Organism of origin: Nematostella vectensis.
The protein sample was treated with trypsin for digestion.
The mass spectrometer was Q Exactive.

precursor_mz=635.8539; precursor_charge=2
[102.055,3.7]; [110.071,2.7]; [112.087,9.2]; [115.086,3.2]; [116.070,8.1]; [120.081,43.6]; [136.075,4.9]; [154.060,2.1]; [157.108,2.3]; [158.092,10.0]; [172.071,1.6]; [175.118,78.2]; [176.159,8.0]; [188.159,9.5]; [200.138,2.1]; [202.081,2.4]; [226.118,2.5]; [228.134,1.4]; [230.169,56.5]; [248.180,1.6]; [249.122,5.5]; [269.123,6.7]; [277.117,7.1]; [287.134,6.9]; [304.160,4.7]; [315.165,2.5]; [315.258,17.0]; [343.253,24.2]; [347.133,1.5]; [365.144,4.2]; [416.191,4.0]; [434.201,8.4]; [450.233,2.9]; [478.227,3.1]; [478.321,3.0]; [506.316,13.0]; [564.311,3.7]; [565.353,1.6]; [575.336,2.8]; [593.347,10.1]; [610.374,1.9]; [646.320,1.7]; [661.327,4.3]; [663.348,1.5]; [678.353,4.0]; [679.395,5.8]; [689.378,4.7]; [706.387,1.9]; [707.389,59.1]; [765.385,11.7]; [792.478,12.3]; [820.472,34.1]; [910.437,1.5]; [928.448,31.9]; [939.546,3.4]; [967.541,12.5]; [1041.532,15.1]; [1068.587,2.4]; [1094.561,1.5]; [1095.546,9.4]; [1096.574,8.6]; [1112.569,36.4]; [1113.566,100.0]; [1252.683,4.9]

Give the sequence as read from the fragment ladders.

The precursor sits at m/z 635.8539 with charge 2+, so the neutral mass is 1269.693 Da.

The y ions, taken from the C-terminus, build up from water plus a proton (19.018):
y1 175.118: +156.100 = R
y2 304.160: +129.042 = E
y4 564.311: +260.151 = possibly F + L/I (order not shown)
y5 678.353: +114.042 = N
y6 765.385: +87.032 = S
y7 928.448: +163.063 = Y
The gap from the last y ion to the whole peptide (MH+) is 342.25, which corresponds to L/I with the terminal +229.16

For the b series, read from the N-terminus and start from a proton (1.007):
b1 343.253: +342.246 = L/I with the terminal +229.16
b2 506.316: +163.063 = Y
b3 593.347: +87.031 = S
b4 707.389: +114.042 = N
b5 820.472: +113.083 = L/I
b6 967.541: +147.069 = F
b7 1096.574: +129.033 = E
What is left from the last b ion to MH+ less water: 156.12 = R

Record: peptide (+229.16)-LYSNIFER, matched; mass 1269.692 Da, calculated. The steps do not tell L from I, so the letters chosen there are not shown by the ladders.

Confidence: confident, 99%
Peak identities: 175.118 is y1, 304.160 is y2, 564.311 is y4, 678.353 is y5, 765.385 is y6, 928.448 is y7, 343.253 is b1, 506.316 is b2, 593.347 is b3, 707.389 is b4, 820.472 is b5, 967.541 is b6, 1096.574 is b7, 157.108 is y1-H2O, 158.092 is y1-NH3, 287.134 is y2-NH3, 434.201 is y3-NH3, 661.327 is y5-NH3, 910.437 is y7-H2O, 575.336 is b3-H2O, 689.378 is b4-H2O, 315.258 is a1, 478.321 is a2, 565.353 is a3, 679.395 is a4, 792.478 is a5, 939.546 is a6, 1068.587 is a7, 200.138 is internal NI-CO, 202.081 is internal SN, 228.134 is internal NI, 249.122 is internal FE-CO, 277.117 is internal FE, 315.165 is internal SNI, 347.133 is internal YSN-H2O, 365.144 is internal YSN, 478.227 is internal YSNI, 102.055 is Imm-E, 112.087 is Imm-R-NH3, 120.081 is Imm-F, 136.075 is Imm-Y, 230.169 is tag ion